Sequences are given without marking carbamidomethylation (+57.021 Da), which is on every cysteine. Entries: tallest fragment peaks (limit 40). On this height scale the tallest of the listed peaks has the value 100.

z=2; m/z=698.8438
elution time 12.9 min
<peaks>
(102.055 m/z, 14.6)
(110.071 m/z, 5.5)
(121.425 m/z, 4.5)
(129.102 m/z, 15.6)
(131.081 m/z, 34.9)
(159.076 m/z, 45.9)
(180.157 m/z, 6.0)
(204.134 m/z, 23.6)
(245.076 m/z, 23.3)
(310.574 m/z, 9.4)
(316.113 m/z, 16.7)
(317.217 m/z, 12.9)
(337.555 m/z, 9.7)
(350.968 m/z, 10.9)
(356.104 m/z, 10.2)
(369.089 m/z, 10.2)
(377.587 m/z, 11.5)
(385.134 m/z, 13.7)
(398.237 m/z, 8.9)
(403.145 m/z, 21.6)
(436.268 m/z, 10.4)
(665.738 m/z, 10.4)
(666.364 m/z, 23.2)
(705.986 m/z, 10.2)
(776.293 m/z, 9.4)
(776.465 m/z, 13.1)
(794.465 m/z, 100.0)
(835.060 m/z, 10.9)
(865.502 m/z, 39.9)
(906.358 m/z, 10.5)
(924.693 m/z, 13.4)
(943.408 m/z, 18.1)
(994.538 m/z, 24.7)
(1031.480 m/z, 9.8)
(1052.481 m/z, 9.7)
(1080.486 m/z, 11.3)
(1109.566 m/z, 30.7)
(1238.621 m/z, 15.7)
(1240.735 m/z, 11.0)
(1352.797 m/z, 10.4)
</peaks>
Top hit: SAEDEAPSRHLGK
How sure: firm, 99%
Monoisotopic mass: 1395.6743 Da; Observed mass: 1395.673 Da; Residues whose order the peaks leave open: S1-A2, P7-R9, G12-K13
Peak labels: Imm-E (102.06), Imm-H (110.07), y1-H2O (129.10), a2 (131.08), b2 (159.08), y2 (204.13), ED internal (245.08), AED internal (316.11), y3 (317.22), b4-H2O (385.13), b4 (403.15), y4-H2O (436.27), y7 (794.47), y8 (865.50), b9 (943.41), y9 (994.54), y10 (1109.57), y11 (1238.62)

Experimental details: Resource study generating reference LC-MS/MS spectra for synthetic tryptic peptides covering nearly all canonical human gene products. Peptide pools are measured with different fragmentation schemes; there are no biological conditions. Sample details: run type: standard. Fragmentation | HCD. Sample: chemically synthesised peptides.